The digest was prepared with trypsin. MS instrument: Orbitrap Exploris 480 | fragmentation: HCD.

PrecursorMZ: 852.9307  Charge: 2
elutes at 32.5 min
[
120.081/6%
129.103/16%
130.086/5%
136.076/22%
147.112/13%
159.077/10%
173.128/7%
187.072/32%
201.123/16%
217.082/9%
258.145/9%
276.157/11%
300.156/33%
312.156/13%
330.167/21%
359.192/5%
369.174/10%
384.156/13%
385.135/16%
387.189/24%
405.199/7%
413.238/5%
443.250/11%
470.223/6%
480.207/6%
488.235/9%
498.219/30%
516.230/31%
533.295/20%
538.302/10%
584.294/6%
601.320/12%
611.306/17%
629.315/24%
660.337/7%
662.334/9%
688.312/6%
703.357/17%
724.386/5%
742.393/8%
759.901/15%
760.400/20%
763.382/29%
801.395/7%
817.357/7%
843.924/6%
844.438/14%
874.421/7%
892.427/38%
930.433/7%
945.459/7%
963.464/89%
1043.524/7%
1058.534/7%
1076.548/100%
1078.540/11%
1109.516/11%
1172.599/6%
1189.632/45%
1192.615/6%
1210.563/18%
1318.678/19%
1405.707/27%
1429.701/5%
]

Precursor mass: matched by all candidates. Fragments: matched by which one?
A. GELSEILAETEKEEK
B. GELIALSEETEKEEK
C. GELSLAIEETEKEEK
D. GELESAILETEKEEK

Choose A, GELSEILAETEKEEK. Matched b and y ions: 22 for A, 16 for B, 16 for C and 16 for D.

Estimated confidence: 99%
Identified fragments:
y9	1076.548
y8	963.464
y10	1189.632
y7	892.427
b3	300.156
b2	187.072
b5	516.230
b5-18	498.219
y6	763.382
y12	1405.707
b6	629.315
b4	387.189
int. ELS	330.167
y4	533.295
y13^2 13C	760.400
y11	1318.678
y12^2	703.357
b6-18	611.306
y1-18	129.103
int. LS	201.123
y13^2	759.901
y1	147.112
int. ELS-18	312.156
a6	601.320
y2	276.157
int. LSEI	443.250
b4-18	369.174
a2	159.077
y5	662.334
a5	488.235
int. SE	217.082
y2-18	258.145
b7	742.393
y3	405.199
y7-18	874.421
b10	1043.524
y9-18	1058.534
y8-18	945.459
int. LS-28	173.128
y10-17	1172.599
parent-18^2	843.924
a4	359.192
b13	1429.701
b7-18	724.386
y1-17	130.086